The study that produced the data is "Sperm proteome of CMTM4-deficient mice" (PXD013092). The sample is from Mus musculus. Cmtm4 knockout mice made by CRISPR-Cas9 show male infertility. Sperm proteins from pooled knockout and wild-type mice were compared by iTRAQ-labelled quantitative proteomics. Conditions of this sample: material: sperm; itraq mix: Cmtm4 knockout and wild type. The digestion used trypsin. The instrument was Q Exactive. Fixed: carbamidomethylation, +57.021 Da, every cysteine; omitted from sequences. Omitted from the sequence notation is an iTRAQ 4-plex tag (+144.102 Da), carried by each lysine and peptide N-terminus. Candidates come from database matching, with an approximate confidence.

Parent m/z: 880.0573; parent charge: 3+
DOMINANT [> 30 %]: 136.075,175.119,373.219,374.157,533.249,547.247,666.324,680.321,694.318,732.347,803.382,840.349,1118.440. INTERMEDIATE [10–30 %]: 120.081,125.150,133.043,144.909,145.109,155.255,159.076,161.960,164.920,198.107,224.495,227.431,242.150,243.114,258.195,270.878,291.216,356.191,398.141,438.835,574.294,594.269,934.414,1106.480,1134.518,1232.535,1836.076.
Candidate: ICDFCYDLLSTGDMAACQPTR [0.99]
Calculated mass: 2637.1454 Da
Mass error: +1.8 ppm
Explained intensity: 53%
Bonds covered: 11 of 20
Organism: Mus musculus
Neutral mass: 2637.150 Da
Residues whose order the peaks leave open: C2-D3, Y6-D7, L8-T11, G12-D13, A16-Q18, P19-T20
Fragment annotation: 175.119 is y1, 373.219 is y3, 732.347 is y6, 803.382 is y7, 934.414 is y8, 1106.480 is y10, 258.195 is b1, 533.249 is b3, 680.321 is b4, 840.349 is b5, 1118.440 is b7, 356.191 is y3-NH3, 159.076 is int(TG), 120.081 is F immonium, 133.043 is C(cam) immonium, 136.075 is Y immonium, 145.109 is intact tag